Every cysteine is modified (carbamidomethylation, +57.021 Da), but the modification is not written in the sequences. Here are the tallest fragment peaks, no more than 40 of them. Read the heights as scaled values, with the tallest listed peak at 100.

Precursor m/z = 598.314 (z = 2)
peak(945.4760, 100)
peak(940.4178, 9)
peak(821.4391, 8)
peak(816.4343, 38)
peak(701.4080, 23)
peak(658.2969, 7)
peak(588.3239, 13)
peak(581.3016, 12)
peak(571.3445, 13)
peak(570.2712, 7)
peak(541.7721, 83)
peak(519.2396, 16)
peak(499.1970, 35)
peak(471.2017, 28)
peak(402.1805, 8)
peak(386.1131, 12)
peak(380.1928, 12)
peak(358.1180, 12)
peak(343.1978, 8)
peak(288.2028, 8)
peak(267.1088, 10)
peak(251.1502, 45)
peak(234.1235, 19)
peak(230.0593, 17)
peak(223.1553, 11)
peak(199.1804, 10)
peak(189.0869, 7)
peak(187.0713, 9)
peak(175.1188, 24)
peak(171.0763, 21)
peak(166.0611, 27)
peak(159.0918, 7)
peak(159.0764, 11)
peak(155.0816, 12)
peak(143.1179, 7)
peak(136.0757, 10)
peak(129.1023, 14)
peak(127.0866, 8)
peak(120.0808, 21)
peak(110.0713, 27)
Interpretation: IHEDIWNIR, 0.99
Modifications: none
Formula: C54H82N16O15
Calculated mass: 1194.6146 Da
Share of listed intensity explained: 52%
Bonds covered: 7 of 8
Protein match: Ribonuclease 4 (RNASE4, P34096)
Taxon: Homo sapiens
Neutral mass: 1194.613 Da
Specificity: one end was not made by the enzyme
Ions assigned:
- H immonium, 110.0713
- W immonium, 159.0918
- y1, 175.1188
- a2, 223.1553
- b2, 251.1502
- internal HE, 267.1088
- y2, 288.2028
- b3, 380.1928
- y8²⁺, 541.7721
- y4, 588.3239
- y5, 701.4080
- y6, 816.4343
- y7, 945.4760

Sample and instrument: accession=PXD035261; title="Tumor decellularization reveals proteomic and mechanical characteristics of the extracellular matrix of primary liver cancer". The sample was prepared from Homo sapiens. enzyme=trypsin. Spectra from Orbitrap Fusion Lumos, fragmentation method HCD.